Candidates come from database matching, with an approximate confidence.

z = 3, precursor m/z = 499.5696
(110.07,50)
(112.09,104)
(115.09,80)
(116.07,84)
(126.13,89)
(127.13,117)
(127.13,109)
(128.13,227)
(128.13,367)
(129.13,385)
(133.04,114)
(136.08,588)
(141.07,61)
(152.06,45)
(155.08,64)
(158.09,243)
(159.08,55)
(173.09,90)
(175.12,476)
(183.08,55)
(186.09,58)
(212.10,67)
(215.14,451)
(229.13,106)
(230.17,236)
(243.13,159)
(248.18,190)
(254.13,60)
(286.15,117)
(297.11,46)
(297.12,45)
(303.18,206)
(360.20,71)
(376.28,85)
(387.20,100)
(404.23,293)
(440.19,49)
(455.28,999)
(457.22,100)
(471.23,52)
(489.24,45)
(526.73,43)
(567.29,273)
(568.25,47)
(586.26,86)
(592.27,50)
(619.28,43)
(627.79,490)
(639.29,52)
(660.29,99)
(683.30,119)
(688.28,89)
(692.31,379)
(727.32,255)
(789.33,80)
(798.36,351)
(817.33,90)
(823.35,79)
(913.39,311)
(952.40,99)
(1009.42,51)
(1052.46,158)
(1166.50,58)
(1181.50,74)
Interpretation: IEANRN(deam)AC(cam)YTGAR
Certainty: 85%
Other possibilities: IEAN(deam)RNAC(cam)YTGAR, 10%
These differ only in where the modification sits.
Monoisotopic mass: 1495.6838 Da
Error: +2.1 ppm
Share of listed intensity explained: 56%
Backbone bonds with an ion: 10 of 12
Protein: Plexin-B2 (Plxnb2, B2RXS4)
Position in protein: 324-336
Species: Mus musculus
Measured neutral mass: 1495.687 Da
Peak annotations (best match):
(110.07,50) unassigned
(112.09,104) R-NH3 immonium
(115.09,80) unassigned
(116.07,84) unassigned
(126.13,89) unassigned
(127.13,117) unassigned
(127.13,109) unassigned
(128.13,227) unassigned
(128.13,367) unassigned
(129.13,385) unassigned
(133.04,114) C(cam) immonium
(136.08,588) Y immonium
(141.07,61) int(TG-H2O)
(152.06,45) unassigned
(155.08,64) unassigned
(158.09,243) y1-NH3
(159.08,55) int(TG)
(173.09,90) unassigned
(175.12,476) y1
(183.08,55) unassigned
(186.09,58) int(AN)
(212.10,67) unassigned
(215.14,451) a2
(229.13,106) y2-NH3
(230.17,236) unassigned
(243.13,159) b2
(248.18,190) unassigned
(254.13,60) unassigned
(286.15,117) y3-NH3
(297.11,46) unassigned
(297.12,45) unassigned
(303.18,206) y3
(360.20,71) unassigned
(376.28,85) unassigned
(387.20,100) y4-NH3
(404.23,293) y4
(440.19,49) unassigned
(455.28,999) unassigned
(457.22,100) int(ANRN(deam))
(471.23,52) int(EANR)
(489.24,45) unassigned
(526.73,43) y9-NH3++
(567.29,273) y5
(568.25,47) unassigned
(586.26,86) unassigned
(592.27,50) y10++
(619.28,43) y11-NH3++
(627.79,490) y11++
(639.29,52) unassigned
(660.29,99) unassigned
(683.30,119) y12-H2O++
(688.28,89) unassigned
(692.31,379) y12++
(727.32,255) y6
(789.33,80) unassigned
(798.36,351) y7
(817.33,90) unassigned
(823.35,79) unassigned
(913.39,311) y8
(952.40,99) unassigned
(1009.42,51) unassigned
(1052.46,158) y9-NH3
(1166.50,58) y10-NH3
(1181.50,74) unassigned

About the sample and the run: The sample is from Mus musculus. The sample: strain: C57BL/6J; material: pancreatic islets.